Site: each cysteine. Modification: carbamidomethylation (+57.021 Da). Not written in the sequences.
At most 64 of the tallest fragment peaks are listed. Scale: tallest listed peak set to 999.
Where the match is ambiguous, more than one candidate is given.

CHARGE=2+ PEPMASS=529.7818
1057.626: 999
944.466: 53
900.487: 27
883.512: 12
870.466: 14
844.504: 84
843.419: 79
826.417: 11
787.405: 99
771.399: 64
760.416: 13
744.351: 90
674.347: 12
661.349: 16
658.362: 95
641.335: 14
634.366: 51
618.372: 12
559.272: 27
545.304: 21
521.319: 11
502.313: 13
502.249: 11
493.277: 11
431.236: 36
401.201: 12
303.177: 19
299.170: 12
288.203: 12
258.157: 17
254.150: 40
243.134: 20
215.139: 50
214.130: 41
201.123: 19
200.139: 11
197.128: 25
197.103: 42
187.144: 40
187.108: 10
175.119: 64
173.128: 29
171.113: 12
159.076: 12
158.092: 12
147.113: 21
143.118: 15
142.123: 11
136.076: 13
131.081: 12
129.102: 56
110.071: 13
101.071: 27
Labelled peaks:
Imm-Q: 101.07
a2: 131.08
y1-NH3: 158.09
b2: 159.08
y1: 175.12
b3-H2O: 254.15
y2: 303.18
b4: 401.20
y3: 431.24
y5-NH3: 641.34
y5: 658.36
y6: 787.41
y7: 900.49
What it could be:
  ASLEQVQQR [0.99]
Theoretical neutral mass: 1057.5516 Da
Explained intensity: 18%
Bonds covered: 6 of 8
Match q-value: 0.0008

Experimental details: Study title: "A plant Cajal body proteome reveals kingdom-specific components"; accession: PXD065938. Sample source (organism): Nicotiana benthamiana. Conditions of this sample: material: leaf nuclear fractions and isolated Cajal bodies; extract: fluorescence-activated sorted nuclei and particles, crosslink reversed; method: label-free, Orbitrap Exploris 480, top20 HCD; pooled peak list. Enzyme: trypsin. Fragment peaks have been charge-reduced to 1+ wherever their charge could be determined.